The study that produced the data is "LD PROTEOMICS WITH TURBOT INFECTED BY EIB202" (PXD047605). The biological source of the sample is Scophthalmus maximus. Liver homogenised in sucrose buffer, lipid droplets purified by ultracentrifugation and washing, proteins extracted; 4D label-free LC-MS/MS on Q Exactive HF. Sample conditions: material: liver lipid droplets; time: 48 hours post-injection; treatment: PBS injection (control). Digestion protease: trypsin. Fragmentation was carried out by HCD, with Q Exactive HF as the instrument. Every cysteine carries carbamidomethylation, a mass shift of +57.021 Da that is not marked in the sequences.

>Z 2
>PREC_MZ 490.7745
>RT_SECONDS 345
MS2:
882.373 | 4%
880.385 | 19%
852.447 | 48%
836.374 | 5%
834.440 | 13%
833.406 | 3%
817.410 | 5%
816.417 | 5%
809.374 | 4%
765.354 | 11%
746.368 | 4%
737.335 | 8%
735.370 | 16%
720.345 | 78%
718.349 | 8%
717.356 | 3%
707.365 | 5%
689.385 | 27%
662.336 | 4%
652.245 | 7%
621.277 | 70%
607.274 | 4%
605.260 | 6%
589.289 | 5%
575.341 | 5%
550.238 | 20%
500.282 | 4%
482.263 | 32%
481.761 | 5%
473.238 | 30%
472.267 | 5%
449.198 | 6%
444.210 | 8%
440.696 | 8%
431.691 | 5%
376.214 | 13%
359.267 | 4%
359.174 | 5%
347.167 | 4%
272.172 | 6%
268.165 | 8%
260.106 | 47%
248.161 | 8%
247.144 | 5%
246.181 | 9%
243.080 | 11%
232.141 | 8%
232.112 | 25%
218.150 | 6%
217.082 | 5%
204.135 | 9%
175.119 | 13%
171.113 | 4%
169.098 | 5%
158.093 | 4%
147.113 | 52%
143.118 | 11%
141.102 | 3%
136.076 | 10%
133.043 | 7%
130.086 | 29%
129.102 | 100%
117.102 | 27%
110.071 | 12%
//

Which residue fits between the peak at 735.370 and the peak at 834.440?
That is a gap of 99.070, so it matches valine (V) (residue mass 99.068).

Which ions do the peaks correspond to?
129.102: y1-H2O+; 130.086: y1-NH3+; 136.076: Imm-Y; 147.113: y1+; 246.181: y2+; 359.267: y3+; 444.210: NSEL internal; 482.263: p-NH3++; 575.341: y5+; 605.260: b5-NH3+; 689.385: y6+; 717.356: b6-H2O+; 718.349: b6-NH3+; 735.370: b6+; 816.417: b7-H2O+; 817.410: b7-NH3+; 834.440: b7+; 852.447: y7+

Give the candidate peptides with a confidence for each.
KYNSELVK
How sure: 99%
Apparently also in the isolation window: VCVATCNR [z=2] - 175.119: y1+; 260.106: b2+; 359.174: b3+; 550.238: y4+; 621.277: y5+; 720.345: y6+